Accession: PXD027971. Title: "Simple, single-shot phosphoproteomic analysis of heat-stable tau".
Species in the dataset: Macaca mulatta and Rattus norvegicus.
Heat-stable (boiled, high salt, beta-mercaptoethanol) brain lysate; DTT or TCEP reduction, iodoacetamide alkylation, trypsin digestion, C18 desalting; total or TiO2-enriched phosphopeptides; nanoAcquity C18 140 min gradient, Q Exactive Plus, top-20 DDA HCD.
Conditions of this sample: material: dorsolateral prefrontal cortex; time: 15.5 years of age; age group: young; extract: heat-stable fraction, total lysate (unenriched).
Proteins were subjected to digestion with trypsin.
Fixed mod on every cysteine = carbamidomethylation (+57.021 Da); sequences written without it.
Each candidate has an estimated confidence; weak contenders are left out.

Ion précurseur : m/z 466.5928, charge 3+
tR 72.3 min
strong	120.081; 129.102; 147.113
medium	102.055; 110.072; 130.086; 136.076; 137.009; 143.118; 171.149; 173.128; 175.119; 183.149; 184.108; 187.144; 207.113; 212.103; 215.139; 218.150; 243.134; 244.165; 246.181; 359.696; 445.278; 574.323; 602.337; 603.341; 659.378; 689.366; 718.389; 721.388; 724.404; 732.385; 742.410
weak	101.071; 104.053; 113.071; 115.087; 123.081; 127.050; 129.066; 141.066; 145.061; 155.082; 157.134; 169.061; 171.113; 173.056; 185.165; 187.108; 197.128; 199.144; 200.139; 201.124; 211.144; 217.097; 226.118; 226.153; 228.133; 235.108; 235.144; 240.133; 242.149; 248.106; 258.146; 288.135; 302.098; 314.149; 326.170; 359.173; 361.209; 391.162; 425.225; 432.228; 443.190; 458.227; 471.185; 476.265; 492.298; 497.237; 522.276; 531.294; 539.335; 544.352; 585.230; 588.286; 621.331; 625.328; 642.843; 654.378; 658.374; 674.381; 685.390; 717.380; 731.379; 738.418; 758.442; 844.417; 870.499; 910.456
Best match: LEGDLKGPQVDVK
Probability: 0.99
Mods: none | Formula: C61H104N16O21 | Calculated monoisotopic mass: 1396.7562 Da | Precursor error: +0.3 ppm | Bond coverage: 9 of 12 | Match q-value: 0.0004 | Stretches of unproven order: G3-D4, P8-V10
Assigned peaks: 101.07 imm Q, 102.06 imm E, 129.10 y1-H2O, 130.09 y1-NH3, 147.11 y1, 215.14 a2, 243.13 b2, 246.18 y2, 361.21 y3, 492.30 y9++, 642.84 y12++, 685.39 y6, 724.40 y7-H2O, 742.41 y7, 870.50 y8